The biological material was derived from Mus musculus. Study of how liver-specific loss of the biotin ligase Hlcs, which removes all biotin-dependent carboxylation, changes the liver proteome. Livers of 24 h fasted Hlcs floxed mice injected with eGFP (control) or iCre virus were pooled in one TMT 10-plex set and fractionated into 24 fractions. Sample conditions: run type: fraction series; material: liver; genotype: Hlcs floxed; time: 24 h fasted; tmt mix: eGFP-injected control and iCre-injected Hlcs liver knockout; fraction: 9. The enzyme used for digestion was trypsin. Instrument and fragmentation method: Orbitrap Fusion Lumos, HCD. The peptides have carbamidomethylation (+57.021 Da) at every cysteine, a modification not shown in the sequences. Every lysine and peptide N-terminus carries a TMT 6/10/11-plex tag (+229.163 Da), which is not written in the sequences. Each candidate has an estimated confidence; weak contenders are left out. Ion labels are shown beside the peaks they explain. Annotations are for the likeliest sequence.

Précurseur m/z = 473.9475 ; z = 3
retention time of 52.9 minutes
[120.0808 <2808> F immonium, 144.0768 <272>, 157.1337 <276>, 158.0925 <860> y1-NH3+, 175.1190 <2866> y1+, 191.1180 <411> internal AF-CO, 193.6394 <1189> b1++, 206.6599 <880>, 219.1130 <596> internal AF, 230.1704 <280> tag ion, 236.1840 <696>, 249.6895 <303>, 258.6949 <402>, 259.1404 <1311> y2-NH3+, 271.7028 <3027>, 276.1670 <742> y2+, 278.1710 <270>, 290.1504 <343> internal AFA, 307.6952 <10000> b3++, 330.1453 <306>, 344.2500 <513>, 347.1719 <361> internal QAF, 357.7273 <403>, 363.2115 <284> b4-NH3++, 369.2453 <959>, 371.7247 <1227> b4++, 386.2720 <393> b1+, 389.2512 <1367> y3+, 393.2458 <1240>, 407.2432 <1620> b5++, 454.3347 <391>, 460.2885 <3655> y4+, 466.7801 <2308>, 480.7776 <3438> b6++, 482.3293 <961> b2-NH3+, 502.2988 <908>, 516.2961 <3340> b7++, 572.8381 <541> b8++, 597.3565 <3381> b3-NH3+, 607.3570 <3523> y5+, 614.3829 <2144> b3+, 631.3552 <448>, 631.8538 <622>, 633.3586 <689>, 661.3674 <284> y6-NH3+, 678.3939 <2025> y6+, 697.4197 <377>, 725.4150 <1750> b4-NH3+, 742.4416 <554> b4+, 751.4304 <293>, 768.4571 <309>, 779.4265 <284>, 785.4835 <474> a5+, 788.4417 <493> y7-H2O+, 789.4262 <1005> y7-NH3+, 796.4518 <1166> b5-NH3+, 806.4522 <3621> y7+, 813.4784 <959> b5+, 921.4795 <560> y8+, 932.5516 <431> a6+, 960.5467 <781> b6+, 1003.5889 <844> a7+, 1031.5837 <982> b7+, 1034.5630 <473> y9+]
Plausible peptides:
#1 RIDQAFALTR (99%)
PTMs: only the fixed ones | Chemical formula: C60[13C]4H107N18[15N]O17 | Monoisotopic mass: 1418.8197 Da | Precursor mass error: +0.7 ppm | Backbone bonds with an ion: 9 of 9 | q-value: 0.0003 | Order not fixed by the main ion series: none